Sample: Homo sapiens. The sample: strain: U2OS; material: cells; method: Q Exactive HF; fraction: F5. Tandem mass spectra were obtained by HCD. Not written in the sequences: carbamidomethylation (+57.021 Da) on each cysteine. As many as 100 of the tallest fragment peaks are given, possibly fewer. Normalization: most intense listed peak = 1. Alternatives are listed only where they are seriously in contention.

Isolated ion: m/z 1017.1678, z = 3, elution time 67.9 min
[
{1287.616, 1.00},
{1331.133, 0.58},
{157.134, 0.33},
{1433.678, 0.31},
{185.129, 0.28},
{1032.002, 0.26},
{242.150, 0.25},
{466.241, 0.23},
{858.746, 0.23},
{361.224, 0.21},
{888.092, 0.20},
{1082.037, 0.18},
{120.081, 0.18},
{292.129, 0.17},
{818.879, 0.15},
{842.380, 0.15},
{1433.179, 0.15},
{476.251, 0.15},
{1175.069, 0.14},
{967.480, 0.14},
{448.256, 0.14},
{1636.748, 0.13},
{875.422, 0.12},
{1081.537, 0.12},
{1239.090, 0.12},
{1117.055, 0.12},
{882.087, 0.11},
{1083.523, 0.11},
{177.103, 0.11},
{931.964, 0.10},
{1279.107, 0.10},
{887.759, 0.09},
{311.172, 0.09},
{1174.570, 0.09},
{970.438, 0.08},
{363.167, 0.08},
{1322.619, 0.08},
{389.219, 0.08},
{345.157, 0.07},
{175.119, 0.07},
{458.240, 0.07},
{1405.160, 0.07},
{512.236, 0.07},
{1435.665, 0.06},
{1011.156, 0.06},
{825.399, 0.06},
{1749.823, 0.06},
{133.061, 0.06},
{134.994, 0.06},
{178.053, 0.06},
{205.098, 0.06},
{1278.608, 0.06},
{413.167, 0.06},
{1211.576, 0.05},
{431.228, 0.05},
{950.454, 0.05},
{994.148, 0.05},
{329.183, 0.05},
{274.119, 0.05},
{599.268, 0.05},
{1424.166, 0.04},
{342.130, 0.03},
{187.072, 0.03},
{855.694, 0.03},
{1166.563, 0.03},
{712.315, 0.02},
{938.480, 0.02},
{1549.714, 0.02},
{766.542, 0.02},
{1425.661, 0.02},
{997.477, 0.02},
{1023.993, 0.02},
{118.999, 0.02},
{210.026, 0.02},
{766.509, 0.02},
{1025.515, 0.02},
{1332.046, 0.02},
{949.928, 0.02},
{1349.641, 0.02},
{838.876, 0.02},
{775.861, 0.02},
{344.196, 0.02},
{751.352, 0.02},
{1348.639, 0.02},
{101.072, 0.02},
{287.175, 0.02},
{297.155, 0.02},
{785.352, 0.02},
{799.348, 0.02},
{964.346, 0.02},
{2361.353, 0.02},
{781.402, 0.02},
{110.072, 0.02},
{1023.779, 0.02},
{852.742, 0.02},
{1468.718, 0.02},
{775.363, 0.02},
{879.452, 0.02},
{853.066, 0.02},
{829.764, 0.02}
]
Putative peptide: ALGFSPEDAVEALISNSHQLQGGFDGYAR
Estimated confidence: 0.99
Other possibilities: none
Formula: C134H201N37O45; Calculated mass: 3048.4577 Da; Precursor mass error: +7.8 ppm; Protein's organism: Homo sapiens; Residues whose order the peaks leave open: A1-L2, G23-D25, G26-A28
Peak annotations: {"1287.616": "y24++", "1331.133": "y25++", "157.134": "a2", "1433.678": "y27++ M+1", "185.129": "b2", "1032.002": "y19++", "242.150": "b3", "466.241": "y4", "361.224": "a4", "1082.037": "y20++ M+1", "120.081": "Imm-F", "292.129": "int(GFS)", "818.879": "y15++", "842.380": "y8", "1433.179": "y27++", "476.251": "b5", "1175.069": "y22++ M+1", "967.480": "y18++", "448.256": "a5", "1636.748": "y15", "875.422": "y16++", "1081.537": "y20++", "1239.090": "y23++", "1117.055": "y21++", "1083.523": "y10", "177.103": "int(GF-CO)", "931.964": "y17++", "1279.107": "y24-NH3++", "1174.570": "y22++", "970.438": "y9", "1322.619": "y25-NH3++", "389.219": "b4", "175.119": "y1", "458.240": "b5-H2O", "512.236": "int(PEDAV)", "1435.665": "y13", "1011.156": "p-H2O+++", "1749.823": "y16", "205.098": "int(GF)", "1278.608": "y24-H2O++", "413.167": "int(PEDA)", "1211.576": "y11", "274.119": "int(GFS-H2O)", "1424.166": "y27-H2O++", "342.130": "int(PED)", "187.072": "int(DA)", "1549.714": "y14", "1349.641": "y12 M+1", "775.861": "y14++ M+1", "1348.639": "y12", "101.072": "Imm-Q", "785.352": "y7", "110.072": "Imm-H", "775.363": "y14++"}